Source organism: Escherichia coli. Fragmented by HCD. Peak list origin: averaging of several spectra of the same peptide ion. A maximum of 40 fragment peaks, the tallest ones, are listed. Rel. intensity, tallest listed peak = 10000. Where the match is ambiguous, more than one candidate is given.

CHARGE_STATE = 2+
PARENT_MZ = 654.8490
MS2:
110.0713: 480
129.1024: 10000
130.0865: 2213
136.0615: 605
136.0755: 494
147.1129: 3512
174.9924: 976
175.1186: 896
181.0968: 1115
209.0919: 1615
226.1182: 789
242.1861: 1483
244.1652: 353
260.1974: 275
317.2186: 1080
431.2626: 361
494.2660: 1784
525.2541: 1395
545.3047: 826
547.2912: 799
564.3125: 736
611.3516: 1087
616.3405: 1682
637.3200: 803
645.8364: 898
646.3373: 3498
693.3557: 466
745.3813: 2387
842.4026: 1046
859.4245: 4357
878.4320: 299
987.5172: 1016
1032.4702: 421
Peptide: E(-18.01)PIKNEANNGLK
Chance of being right: 99%
Residues the ladder does not order: E1-P2
Peak assignments:
m/z 147.1129: y1+
m/z 260.1974: y2+
m/z 317.2186: y3+
m/z 431.2626: y4+
m/z 545.3047: y5+
m/z 616.3405: y6+
m/z 745.3813: y7+
m/z 859.4245: y8+
m/z 987.5172: y9+
m/z 494.2660: y9++
m/z 209.0919: b2+
m/z 564.3125: b5+
m/z 693.3557: b6+
m/z 878.4320: b8+
m/z 525.2541: b10++
m/z 129.1024: y1-H2O+
m/z 130.0865: y1-NH3+
m/z 242.1861: y2-H2O+
m/z 842.4026: y8-NH3+
m/z 547.2912: b5-NH3+
m/z 1032.4702: b10-NH3+
m/z 181.0968: a2+
m/z 645.8364: precursor-H2O++
m/z 646.3373: precursor-NH3++